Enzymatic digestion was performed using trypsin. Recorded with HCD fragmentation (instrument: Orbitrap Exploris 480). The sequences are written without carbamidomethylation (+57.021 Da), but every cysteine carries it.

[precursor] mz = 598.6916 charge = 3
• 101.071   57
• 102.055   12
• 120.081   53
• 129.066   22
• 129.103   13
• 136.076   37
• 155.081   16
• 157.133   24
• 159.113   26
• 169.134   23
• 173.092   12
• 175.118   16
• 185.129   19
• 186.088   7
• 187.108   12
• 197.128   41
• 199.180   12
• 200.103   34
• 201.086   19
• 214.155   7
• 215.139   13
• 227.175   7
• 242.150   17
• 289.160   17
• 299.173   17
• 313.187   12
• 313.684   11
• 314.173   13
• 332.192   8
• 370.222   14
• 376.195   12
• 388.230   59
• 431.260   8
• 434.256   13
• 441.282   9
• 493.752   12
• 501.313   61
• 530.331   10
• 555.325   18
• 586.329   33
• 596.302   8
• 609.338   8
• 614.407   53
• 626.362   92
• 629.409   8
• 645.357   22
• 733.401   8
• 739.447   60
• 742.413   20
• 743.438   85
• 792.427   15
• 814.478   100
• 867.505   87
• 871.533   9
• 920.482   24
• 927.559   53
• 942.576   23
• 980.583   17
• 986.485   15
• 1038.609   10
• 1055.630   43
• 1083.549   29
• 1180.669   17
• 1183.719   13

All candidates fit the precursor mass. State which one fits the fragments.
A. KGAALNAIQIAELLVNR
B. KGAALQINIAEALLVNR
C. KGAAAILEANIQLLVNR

A, namely KGAALNAIQIAELLVNR. How many b and y ions match? 18 for A, 10 for B and 6 for C.

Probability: 99%
Fragment ions:
  175.118 y1 +R
  289.160 y2 +N
  388.230 y3 +V
  501.313 y4 +L
  743.438 y6 +EL
  814.478 y7 +A
  927.559 y8 +I
  1055.630 y9 +Q
  441.282 b5
  555.325 b6 +N
  626.362 b7 +A
  313.684 b7^2
  739.447 b8 +I
  370.222 b8^2
  867.505 b9 +Q
  434.256 b9^2
  980.583 b10 +I
  1180.669 b12 +AE
  120.081 b3-H2O^2
  609.338 b7-NH3
  129.066 int(GA)
  157.133 int(AL-CO)
  173.092 int(AE-CO)
  185.129 int(AL)
  186.088 int(NA)
  199.180 int(LL-CO)
  200.103 int(GAA)
  201.086 int(AE)
  214.155 int(IQ-CO)
  227.175 int(LL)
  242.150 int(IQ)
  299.173 int(ALN)
  313.187 int(AIQ)
  314.173 int(IAE)
  101.071 imm Q
  102.055 imm E
Probable co-eluting peptide: SVAENIVYGAFDVVQGK, 3+, precursor 599.31. Ions: b2 187.108, y3 332.192, y4 431.260, y5 530.331, y6 645.357, y7 792.427, y9 920.482, y10 1083.549